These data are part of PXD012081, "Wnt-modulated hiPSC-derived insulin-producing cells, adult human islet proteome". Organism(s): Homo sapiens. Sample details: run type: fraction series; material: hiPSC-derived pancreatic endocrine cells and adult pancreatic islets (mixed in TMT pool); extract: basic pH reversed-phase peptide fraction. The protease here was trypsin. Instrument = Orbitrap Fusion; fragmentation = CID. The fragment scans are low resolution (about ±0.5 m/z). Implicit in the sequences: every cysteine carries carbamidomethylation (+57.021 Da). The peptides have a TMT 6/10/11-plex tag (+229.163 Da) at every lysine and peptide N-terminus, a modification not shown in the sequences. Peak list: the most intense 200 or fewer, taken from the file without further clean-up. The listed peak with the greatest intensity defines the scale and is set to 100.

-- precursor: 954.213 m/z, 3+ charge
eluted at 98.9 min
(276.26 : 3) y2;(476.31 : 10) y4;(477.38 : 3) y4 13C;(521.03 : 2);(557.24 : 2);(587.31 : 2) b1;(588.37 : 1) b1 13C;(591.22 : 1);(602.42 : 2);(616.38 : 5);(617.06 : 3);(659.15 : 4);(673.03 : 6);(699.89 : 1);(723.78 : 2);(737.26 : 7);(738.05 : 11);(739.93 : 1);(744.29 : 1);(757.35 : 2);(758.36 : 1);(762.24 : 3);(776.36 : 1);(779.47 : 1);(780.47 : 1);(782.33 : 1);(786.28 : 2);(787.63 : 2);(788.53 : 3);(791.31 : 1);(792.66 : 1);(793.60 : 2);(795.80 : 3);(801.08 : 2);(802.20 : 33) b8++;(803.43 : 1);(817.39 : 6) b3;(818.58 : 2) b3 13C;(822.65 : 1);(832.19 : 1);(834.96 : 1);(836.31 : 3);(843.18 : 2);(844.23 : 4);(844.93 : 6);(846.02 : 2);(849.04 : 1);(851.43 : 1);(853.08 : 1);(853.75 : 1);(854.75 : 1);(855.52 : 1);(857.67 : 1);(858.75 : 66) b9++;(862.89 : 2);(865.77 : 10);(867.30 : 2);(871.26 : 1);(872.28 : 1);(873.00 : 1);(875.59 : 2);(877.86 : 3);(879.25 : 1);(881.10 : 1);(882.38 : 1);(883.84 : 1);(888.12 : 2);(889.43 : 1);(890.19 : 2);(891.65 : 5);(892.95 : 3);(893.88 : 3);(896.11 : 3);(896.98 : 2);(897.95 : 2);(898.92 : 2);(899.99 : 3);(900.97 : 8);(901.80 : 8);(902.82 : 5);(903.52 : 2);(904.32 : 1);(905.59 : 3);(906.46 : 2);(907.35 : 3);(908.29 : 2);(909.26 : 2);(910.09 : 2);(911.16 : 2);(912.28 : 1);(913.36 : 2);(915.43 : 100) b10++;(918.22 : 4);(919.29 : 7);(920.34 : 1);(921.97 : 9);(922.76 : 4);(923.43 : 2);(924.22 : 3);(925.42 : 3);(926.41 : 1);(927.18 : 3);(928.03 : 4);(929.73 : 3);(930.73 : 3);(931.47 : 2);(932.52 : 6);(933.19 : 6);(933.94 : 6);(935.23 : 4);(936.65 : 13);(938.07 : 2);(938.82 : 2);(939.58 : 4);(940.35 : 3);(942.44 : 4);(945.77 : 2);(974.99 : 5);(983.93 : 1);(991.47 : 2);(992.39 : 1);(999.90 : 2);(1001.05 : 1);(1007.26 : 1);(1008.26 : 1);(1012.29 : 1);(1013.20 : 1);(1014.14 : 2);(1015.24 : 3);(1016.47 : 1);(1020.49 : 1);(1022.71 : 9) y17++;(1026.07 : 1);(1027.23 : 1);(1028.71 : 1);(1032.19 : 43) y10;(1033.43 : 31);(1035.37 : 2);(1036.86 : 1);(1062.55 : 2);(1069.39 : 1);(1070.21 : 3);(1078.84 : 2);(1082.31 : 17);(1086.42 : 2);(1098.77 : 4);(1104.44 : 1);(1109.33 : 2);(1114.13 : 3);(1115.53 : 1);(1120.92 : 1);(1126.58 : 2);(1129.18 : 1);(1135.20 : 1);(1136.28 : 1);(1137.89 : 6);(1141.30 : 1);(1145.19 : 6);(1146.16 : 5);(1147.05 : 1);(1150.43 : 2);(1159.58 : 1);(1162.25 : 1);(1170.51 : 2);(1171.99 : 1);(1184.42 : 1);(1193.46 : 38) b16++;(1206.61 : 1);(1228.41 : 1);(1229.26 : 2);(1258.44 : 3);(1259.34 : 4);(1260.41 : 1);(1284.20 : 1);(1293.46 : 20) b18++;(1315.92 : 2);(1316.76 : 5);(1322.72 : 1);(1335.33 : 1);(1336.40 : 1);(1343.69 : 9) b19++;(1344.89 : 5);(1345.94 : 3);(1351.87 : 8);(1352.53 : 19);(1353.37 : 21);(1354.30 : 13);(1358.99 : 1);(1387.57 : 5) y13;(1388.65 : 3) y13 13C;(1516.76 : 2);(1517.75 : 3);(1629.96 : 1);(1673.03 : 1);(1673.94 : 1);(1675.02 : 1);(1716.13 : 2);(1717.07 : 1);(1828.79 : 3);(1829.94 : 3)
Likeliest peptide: KTEGKIEELLPGSSIDAETR (confidence 99%)
Modifications: only the fixed ones
Formula: C116[13C]12H217N28[15N]3O41
Calculated mass: 2859.6162 Da
Intensity explained: 39%
Bond coverage: 9 of 19
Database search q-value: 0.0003
From protein: Serpin B9 (SERPINB9, P50453)
Position in protein: 139-158
Measured neutral mass: 2859.617 Da
Order not fixed by the main ion series: T2-E3, G4-E7, P11-D16, A17-E18